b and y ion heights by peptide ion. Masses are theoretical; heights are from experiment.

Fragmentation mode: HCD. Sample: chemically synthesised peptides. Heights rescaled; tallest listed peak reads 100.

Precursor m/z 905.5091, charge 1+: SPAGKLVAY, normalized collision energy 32
185.092	22	b2+
256.129	31	b3+
313.151	35	b4+
352.187	2	y3+
441.246	71	b5+
554.330	100	b6+
593.366	6	y5+
650.387	6	y6+
653.398	62	b7+
724.435	27	b8+

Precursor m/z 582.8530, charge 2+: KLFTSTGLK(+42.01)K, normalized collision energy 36
147.113	21	y1+
242.186	21	b2+
317.218	100	y2+
389.255	12	b3+
430.302	15	y3+
487.324	35	y4+
490.302	4	b4+
577.334	2	b5+
588.372	29	y5+
675.404	44	y6+
678.382	2	b6+
735.404	4	b7+
776.451	50	y7+
848.488	12	b8+
923.520	87	y8+
1018.593	6	b9+
1036.604	35	y9+

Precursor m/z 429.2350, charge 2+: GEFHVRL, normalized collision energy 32
132.102	11	y1+
187.071	31	b2+
262.669	82	y4++
288.203	23	y2+
336.203	52	y5++
363.688	8	b6++
387.271	71	y3+
400.724	5	y6++
471.199	8	b4+
524.330	100	y4+
570.267	2	b5+
671.399	76	y5+

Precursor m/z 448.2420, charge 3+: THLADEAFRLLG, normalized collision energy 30
189.123	11	y2+
239.114	67	b2+
352.198	36	b3+
423.235	13	b4+
458.309	22	y4+
521.259	60	b9++
538.262	39	b5+
577.801	27	b10++
605.377	100	y5+
667.305	38	b6+
676.414	37	y6+
738.342	7	b7+

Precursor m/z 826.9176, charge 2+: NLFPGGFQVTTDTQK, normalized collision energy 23
228.134	24	b2+
375.203	50	b3+
586.298	2	b6+
592.294	1	y5+
639.820	100	y12++
693.341	4	y6+
713.354	63	y13++
733.367	1	b7+
792.410	2	y7+
920.468	3	y8+
960.494	1	b9+
1067.537	2	y9+
1124.558	2	y10+
1181.580	4	y11+
1278.632	91	y12+
1425.701	6	y13+

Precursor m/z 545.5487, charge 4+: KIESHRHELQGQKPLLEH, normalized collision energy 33
156.077	100	y1+
242.186	4	b2+
285.119	18	y2+
304.674	32	y5++
368.721	4	y6++
371.229	2	b3+
376.214	1	b6++
398.203	13	y3+
439.234	4	b11+++
444.744	2	b7++
509.265	8	b8++
511.287	8	y4+
556.969	2	b14+++
565.807	10	b9++
574.645	1	y14+++
581.833	1	y10++
594.664	1	b15+++
595.320	2	b5+
603.655	6	y15+++
608.340	39	y5+
629.836	8	b10++
646.670	17	y16+++
658.347	12	b11++
675.373	2	b17+++
684.364	13	y17+++
714.883	4	y12++
722.376	18	b12++
736.435	2	y6+
786.424	6	b13++
904.979	1	y15++

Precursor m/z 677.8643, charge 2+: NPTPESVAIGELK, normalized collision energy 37
147.113	28	y1+
212.103	100	b2+
260.197	38	y2+
313.151	22	b3+
389.239	2	y3+
446.261	48	y4+
521.793	13	y10++
559.345	31	y5+
572.316	2	y11++
630.382	50	y6+
729.451	15	y7+
796.384	2	b8+
816.483	42	y8+
945.525	19	y9+
1042.578	67	y10+
1143.626	6	y11+
1240.678	2	y12+

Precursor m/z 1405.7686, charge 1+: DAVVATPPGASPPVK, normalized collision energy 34
147.113	2	y1+
187.071	3	b2+
246.181	2	y2+
286.140	19	b3+
343.234	11	y3+
385.208	10	b4+
440.287	100	y4+
456.245	9	b5+
527.319	19	y5+
557.293	6	b6+
598.356	3	y6+
654.346	1	b7+
655.377	4	y7+
752.430	7	y8+
849.483	78	y9+
950.531	6	y10+
1021.568	2	y11+

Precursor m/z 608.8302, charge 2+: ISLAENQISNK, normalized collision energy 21
147.113	23	y1+
201.123	51	b2+
261.156	19	y2+
314.207	22	b3+
348.188	64	y3+
385.245	29	b4+
416.712	2	y7++
452.230	4	y8++
461.272	19	y4+
508.772	100	y9++
514.287	14	b5+
552.288	34	y10++
589.330	11	y5+
628.330	5	b6+
703.373	43	y6+
756.389	10	b7+
832.416	100	y7+
869.473	23	b8+
903.453	90	y8+
956.505	5	b9+
1016.537	55	y9+
1103.569	40	y10+

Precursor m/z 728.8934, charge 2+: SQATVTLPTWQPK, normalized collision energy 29
147.113	4	y1+
216.098	68	b2+
244.166	18	y2+
287.135	30	b3+
372.224	9	y3+
388.183	14	b4+
487.251	4	b5+
558.303	8	y4+
588.299	4	b6+
756.404	100	y6+
869.488	28	y7+
970.536	88	y8+
1069.604	34	y9+
1170.652	33	y10+
1241.689	38	y11+

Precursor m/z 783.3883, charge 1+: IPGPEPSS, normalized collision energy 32
193.082	3	y2+
211.144	6	b2+
290.135	53	y3+
494.261	29	b5+
516.230	13	y5+
573.251	12	y6+
670.304	100	y7+
678.346	3	b7+

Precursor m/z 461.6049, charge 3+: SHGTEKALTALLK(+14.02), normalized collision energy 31
161.128	21	y1+
225.098	78	b2+
274.213	17	y2+
280.194	2	y5++
282.120	9	b3+
320.656	4	b6++
336.736	2	y6++
356.175	18	b7++
383.167	10	b4+
387.297	14	y3+
412.717	10	b8++
436.302	8	y8++
458.334	38	y4+
498.759	2	b10++
500.824	3	y9++
512.210	22	b5+
551.348	4	y10++
555.301	2	b11++
559.381	100	y5+
579.858	50	y11++
640.305	11	b6+
648.388	2	y12++
672.465	57	y6+
711.342	9	b7+
743.503	50	y7+
824.426	2	b8+
871.598	6	y8+
1000.640	2	y9+

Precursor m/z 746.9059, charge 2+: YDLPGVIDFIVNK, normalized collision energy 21
147.113	1	y1+
261.156	6	y2+
279.098	38	b2+
360.224	5	y3+
392.182	43	b3+
489.234	4	b4+
551.319	100	y10++
607.861	45	y11++
620.377	3	y5+
645.324	10	b6+
735.404	6	y6+
758.408	2	b7+
848.488	20	y7+
947.556	4	y8+
1004.578	11	y9+
1020.504	2	b9+
1101.630	81	y10+
1133.588	6	b10+
1232.656	3	b11+

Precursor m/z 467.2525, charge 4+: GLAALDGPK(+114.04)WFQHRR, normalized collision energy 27
171.113	19	b2+
175.119	2	y1+
242.150	5	b3+
372.207	2	y5++
423.564	6	y8+++
442.571	11	y9+++
465.246	4	y6++
480.913	7	y10+++
512.597	7	b13+++
518.608	22	y11+++
542.287	10	y12+++
565.966	12	y13+++
586.315	2	y7++
634.842	16	y8++
635.833	4	b11++
663.352	75	y9++
720.866	100	y10++
768.391	5	b13++
777.408	52	y11++
812.926	9	y12++